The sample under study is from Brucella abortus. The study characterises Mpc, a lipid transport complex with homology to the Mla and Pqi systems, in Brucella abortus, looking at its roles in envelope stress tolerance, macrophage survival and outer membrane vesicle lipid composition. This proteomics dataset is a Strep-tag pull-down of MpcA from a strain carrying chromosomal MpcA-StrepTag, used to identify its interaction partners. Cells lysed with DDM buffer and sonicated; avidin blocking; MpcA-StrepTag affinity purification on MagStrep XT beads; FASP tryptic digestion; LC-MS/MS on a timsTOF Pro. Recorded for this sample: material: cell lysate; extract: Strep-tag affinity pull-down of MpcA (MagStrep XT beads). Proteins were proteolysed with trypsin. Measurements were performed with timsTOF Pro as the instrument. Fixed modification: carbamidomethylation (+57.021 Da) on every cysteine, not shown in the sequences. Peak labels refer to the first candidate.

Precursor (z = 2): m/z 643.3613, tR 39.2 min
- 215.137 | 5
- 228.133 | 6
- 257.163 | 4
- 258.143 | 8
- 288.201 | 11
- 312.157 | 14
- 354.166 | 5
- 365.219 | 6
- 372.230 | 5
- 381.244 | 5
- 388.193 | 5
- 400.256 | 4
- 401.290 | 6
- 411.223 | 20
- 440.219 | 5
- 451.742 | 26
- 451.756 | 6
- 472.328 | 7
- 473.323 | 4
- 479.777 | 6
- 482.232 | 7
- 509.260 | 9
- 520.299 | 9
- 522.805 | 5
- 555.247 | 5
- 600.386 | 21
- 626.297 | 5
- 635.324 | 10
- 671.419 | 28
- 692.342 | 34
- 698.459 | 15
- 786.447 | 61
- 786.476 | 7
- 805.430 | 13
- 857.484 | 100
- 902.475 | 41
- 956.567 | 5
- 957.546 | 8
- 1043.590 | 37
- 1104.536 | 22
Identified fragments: 288.201 y2 | 401.290 y3 | 472.328 y4 | 600.386 y5 | 671.419 y6 | 786.447 y7 | 857.484 y8 | 956.567 y9 | 1043.590 y10 | 312.157 b3-H2O | 411.223 b4-H2O | 215.137 a2
Best match: ELSVADAQALIR [confident]
Elemental formula: C55H96N16O19 | Monoisotopic mass: 1284.7038 Da | Error: +3.3 ppm | Share of listed intensity explained: 53% | Bond coverage: 9 of 11 | Species: Brucella abortus | Observed mass: 1284.708 Da | Order not shown by the fragments: E1-L2, I11-R12